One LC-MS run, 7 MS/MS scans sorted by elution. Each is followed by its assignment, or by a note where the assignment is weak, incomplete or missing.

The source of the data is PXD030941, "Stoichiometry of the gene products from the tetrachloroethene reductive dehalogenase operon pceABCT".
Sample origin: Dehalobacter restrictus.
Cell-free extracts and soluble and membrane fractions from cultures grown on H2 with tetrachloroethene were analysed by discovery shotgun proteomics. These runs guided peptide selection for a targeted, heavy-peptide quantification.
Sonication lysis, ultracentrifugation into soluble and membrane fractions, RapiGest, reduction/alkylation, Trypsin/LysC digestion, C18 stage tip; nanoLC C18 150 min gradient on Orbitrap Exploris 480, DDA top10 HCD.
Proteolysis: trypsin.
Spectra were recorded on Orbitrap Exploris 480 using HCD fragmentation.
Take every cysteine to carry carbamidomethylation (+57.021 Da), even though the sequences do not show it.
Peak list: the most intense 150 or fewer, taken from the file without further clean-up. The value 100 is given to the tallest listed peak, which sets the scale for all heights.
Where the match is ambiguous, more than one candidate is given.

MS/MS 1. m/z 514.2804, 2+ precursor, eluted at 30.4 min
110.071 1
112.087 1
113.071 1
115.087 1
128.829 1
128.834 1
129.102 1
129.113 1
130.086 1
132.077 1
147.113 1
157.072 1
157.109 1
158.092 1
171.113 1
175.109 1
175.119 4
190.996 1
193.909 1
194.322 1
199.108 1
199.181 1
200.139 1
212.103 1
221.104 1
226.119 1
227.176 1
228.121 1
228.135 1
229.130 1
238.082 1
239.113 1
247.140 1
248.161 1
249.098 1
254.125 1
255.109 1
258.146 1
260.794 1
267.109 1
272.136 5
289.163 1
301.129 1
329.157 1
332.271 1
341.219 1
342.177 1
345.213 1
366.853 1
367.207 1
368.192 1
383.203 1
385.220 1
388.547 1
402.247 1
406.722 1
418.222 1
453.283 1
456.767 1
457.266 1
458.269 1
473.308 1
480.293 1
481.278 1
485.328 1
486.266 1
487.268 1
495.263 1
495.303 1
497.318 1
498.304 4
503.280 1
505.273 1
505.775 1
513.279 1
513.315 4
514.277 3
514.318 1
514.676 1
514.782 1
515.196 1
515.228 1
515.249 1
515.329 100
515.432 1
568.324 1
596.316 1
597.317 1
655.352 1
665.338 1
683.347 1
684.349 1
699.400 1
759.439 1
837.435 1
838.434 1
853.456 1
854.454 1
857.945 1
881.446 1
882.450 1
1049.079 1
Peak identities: y1 +K = 147.11, y2 +T = 248.16, y3 +P = 345.21, y5 +AS = 503.28, y7 +PV = 699.40, y9²⁺ +GR = 456.77, b3 +DGR = 329.16, b6 +PVA = 596.32, b7 +S = 683.35, b7²⁺ = 342.18, b9 +PT = 881.45, y1-H2O = 129.10, y1-NH3 = 130.09, b7-H2O = 665.34, a7 = 655.35, a9 = 853.46, p-H2O²⁺ = 505.27, p²⁺ = 514.28, R-NH3 immonium = 112.09, R immonium = 129.11, y9²⁺ isotope = 457.27, p-H2O²⁺ isotope = 505.78, p²⁺ isotope = 514.78, b6 isotope = 597.32, b7 isotope = 684.35, a9 isotope = 854.45, b9 isotope = 882.45
Matches:
- DGRPVASPTK 95%
Elemental formula: C43H74N14O15
Explained intensity: 9%
Cleavages seen: 7 of 9
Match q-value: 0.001
Measured neutral mass: 1026.546 Da

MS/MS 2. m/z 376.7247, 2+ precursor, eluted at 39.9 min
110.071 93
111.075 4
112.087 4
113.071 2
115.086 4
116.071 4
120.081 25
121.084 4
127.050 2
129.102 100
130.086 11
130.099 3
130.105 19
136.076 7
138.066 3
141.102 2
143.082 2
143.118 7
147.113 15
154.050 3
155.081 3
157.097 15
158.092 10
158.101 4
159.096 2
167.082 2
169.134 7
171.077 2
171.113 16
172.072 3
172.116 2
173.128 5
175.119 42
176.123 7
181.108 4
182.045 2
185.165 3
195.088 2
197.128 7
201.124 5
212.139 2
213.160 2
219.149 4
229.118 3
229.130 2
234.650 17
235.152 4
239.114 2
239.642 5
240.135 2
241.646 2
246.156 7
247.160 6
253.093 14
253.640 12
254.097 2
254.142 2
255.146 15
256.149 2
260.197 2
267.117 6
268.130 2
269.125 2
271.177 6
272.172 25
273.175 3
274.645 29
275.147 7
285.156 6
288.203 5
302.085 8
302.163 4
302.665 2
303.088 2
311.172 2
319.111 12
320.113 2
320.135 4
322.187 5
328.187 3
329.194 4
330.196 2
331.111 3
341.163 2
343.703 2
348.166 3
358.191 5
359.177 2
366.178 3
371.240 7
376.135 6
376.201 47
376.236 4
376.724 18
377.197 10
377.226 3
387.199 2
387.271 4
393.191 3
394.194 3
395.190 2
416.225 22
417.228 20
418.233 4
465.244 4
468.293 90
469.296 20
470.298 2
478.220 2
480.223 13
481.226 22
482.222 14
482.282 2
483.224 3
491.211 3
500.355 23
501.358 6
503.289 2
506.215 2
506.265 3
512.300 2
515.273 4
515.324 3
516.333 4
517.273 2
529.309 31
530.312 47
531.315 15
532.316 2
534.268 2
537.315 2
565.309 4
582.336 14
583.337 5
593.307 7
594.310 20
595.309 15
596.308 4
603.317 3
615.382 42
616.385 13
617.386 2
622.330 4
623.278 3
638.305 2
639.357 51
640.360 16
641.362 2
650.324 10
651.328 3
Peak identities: y1 +R = 175.12, y2 +P = 272.17, y3 +V = 371.24, y4 +P = 468.29, y4²⁺ = 234.65, y5 +N = 582.34, y6 +G = 639.36, b2 +LG = 171.11, b3 +N = 285.16, y1-NH3 = 158.09, y2-NH3 = 255.15, y5-NH3 = 565.31, y6-NH3 = 622.33, b3-NH3 = 268.13, a2 = 143.12, p²⁺ = 376.72, int. GNP = 269.13, int. NPV = 311.17, R-NH3 immonium = 112.09, y1-NH3 isotope = 159.10, b2 isotope = 172.12, y1 isotope = 176.12, y4²⁺ isotope = 235.15, y2-NH3 isotope = 256.15, y2 isotope = 273.18, p²⁺ isotope = 377.23, y4 isotope = 469.30, y4 2nd isotope = 470.30, y5 isotope = 583.34, y6 isotope = 640.36, y6 2nd isotope = 641.36
Matches:
- LGNPVPR 95%
Elemental formula: C33H57N11O9
Explained intensity: 28%
Cleavages seen: 6 of 6
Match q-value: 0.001
Measured neutral mass: 751.435 Da

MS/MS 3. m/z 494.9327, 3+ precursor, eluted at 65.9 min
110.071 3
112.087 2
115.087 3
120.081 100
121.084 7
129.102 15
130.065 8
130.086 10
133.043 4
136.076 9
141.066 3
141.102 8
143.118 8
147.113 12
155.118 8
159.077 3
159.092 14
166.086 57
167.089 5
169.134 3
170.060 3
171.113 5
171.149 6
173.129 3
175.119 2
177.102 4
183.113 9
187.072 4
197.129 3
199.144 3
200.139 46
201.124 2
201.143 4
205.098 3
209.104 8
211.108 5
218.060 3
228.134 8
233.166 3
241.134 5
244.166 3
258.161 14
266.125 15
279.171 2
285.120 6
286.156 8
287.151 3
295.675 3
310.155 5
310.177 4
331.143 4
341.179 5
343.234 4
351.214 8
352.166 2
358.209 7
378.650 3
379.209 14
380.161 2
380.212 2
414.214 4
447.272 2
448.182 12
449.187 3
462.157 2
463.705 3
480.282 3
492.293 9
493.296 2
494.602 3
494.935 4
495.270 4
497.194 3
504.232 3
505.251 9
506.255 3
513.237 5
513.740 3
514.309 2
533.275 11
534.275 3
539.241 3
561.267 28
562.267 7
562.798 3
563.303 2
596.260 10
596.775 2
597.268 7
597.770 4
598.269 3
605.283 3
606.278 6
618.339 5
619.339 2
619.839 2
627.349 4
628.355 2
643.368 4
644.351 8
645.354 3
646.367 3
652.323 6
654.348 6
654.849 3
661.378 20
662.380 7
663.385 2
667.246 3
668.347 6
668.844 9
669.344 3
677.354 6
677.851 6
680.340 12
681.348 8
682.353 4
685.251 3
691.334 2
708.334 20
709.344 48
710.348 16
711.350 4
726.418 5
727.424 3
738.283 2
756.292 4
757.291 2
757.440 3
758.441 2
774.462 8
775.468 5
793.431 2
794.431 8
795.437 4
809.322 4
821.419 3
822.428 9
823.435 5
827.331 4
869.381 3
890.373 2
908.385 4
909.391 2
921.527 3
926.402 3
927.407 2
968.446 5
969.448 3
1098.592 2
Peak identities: -
Matches: unidentified
Measured neutral mass: 1481.776 Da

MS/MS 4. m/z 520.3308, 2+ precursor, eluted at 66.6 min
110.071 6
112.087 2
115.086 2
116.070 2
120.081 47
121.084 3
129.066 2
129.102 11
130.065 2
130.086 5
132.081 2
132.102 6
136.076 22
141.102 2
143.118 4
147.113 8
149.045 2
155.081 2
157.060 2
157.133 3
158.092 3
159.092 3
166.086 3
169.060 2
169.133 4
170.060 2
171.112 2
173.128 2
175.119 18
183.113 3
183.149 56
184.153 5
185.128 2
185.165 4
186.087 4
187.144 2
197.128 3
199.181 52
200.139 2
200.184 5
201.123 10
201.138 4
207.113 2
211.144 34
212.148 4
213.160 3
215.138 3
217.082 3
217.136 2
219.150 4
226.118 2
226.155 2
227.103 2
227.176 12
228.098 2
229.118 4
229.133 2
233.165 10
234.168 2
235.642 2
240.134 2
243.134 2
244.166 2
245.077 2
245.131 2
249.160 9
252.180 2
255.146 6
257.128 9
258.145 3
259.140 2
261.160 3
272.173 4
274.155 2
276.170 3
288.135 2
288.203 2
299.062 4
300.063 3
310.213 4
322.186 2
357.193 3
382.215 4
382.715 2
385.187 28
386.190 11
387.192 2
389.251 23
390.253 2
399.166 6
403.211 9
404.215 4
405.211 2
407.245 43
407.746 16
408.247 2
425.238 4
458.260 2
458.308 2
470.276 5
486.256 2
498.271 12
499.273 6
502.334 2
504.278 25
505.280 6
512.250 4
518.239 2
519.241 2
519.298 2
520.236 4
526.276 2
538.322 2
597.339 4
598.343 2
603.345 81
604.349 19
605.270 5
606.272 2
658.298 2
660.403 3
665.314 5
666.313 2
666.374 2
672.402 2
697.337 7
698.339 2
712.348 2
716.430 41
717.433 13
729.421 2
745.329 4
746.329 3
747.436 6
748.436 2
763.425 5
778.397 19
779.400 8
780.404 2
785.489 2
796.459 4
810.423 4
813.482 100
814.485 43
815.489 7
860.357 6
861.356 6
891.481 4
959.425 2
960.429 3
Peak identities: y1 +R = 175.12, y2 +T = 276.17, y3 +L = 389.25, y4 +D = 504.28, y5 +V = 603.35, y6 +L = 716.43, y7 +P = 813.48, y7²⁺ = 407.25, b2 +II = 227.18, y1-NH3 = 158.09, y2-NH3 = 259.14, y7-NH3 = 796.46, a2 = 199.18, int. IP-CO = 183.15, int. LV-CO = 185.17, int. LT-CO = 187.14, int. LT-H2O = 197.13, int. DL-CO = 201.12, int. IP = 211.14, int. LV = 213.16, int. LT = 215.14, int. DL = 229.12, int. PLV = 310.21, int. PLVD = 425.24, int. PLVDL = 538.32, R-NH3 immonium = 112.09, int. IP-CO isotope = 184.15, a2 isotope = 200.18, int. IP isotope = 212.15, y3 isotope = 390.25, y7²⁺ isotope = 407.75, y7²⁺ 2nd isotope = 408.25, y4 isotope = 505.28, y5 isotope = 604.35, y6 isotope = 717.43, y7 isotope = 814.49, y7 2nd isotope = 815.49
Matches:
- IIPLVDLTR 98%
Elemental formula: C48H86N12O13
Explained intensity: 57%
Cleavages seen: 7 of 8
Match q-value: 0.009
Measured neutral mass: 1038.647 Da

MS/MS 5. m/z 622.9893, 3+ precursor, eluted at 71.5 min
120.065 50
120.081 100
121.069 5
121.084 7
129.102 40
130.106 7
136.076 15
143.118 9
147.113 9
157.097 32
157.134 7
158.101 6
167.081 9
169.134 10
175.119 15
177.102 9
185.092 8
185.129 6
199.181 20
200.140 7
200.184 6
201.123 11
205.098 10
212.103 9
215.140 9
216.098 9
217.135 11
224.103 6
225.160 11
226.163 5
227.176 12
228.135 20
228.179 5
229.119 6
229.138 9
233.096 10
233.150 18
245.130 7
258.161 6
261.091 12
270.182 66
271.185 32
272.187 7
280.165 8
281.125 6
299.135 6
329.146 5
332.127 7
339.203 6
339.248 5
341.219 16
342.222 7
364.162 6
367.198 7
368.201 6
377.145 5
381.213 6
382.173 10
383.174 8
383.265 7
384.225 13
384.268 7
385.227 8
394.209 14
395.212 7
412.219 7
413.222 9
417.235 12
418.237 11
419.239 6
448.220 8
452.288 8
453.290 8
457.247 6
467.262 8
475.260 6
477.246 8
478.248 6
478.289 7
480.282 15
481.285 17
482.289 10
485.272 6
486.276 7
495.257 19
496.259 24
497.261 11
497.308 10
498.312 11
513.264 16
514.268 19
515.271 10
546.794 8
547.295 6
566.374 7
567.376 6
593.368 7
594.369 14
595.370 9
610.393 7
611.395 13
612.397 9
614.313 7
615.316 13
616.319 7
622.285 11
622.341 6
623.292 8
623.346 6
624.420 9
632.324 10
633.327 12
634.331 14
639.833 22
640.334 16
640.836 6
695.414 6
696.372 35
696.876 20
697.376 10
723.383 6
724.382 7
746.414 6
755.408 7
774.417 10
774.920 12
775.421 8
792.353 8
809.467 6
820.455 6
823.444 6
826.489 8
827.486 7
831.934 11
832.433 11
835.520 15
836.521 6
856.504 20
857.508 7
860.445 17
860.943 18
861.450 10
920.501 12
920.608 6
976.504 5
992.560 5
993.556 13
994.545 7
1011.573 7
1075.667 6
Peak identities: y1 +R = 175.12, y3 +FR = 478.29, y9²⁺ = 546.79, y10²⁺ +W = 639.83, y11²⁺ +I = 696.37, y13²⁺ +GV = 774.42, y14²⁺ +D = 831.93, y15²⁺ +G = 860.45, b2 +FG = 205.10, b4 +DG = 377.15, a2 = 177.10, F immonium = 120.08, F immonium isotope = 121.08, y9²⁺ isotope = 547.30, y10²⁺ isotope = 640.33, y10²⁺ 2nd isotope = 640.84, y11²⁺ isotope = 696.88, y11²⁺ 2nd isotope = 697.38, y13²⁺ isotope = 774.92, y13²⁺ 2nd isotope = 775.42, y14²⁺ isotope = 832.43, y15²⁺ isotope = 860.94, y15²⁺ 2nd isotope = 861.45
Matches:
- FGDGVIWVTAVEDFRR 95%
Elemental formula: C86H127N23O24
Explained intensity: 22%
Cleavages seen: 9 of 15
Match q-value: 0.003
Measured neutral mass: 1865.946 Da

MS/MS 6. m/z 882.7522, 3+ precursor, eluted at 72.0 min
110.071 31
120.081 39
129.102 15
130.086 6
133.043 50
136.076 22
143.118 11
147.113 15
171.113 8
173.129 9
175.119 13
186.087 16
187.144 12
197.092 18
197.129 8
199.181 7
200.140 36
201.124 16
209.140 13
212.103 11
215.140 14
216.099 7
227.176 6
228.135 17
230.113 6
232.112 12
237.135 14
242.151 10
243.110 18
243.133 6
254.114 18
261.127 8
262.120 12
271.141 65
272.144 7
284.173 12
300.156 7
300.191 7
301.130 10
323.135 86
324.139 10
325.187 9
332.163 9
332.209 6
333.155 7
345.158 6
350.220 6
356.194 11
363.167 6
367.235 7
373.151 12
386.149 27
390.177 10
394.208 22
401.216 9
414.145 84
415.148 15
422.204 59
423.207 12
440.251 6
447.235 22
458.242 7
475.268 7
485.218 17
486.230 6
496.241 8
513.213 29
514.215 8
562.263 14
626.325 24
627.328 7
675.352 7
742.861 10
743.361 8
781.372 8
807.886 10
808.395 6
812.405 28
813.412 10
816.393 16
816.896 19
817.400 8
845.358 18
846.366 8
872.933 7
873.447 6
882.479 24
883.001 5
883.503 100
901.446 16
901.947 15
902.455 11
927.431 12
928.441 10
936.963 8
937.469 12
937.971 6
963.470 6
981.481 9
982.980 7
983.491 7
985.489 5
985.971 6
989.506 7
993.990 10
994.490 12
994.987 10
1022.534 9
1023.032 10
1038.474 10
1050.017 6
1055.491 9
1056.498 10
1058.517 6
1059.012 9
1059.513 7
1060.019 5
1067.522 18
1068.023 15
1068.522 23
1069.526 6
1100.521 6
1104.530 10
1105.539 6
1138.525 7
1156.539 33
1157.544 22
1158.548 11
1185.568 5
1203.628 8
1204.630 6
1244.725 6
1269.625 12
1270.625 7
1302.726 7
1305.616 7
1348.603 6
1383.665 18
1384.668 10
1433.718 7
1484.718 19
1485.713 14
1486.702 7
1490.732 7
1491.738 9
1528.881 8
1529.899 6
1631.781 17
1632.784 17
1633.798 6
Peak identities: -
Matches: no peptide assigned
Measured neutral mass: 2645.235 Da

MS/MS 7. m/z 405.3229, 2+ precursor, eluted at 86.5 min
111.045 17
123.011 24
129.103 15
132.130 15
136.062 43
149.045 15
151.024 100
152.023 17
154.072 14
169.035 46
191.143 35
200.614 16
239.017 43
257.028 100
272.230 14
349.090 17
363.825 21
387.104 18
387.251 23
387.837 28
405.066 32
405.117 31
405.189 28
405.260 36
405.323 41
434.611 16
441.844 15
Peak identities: -
Matches: no reliable match
Measured neutral mass: 808.631 Da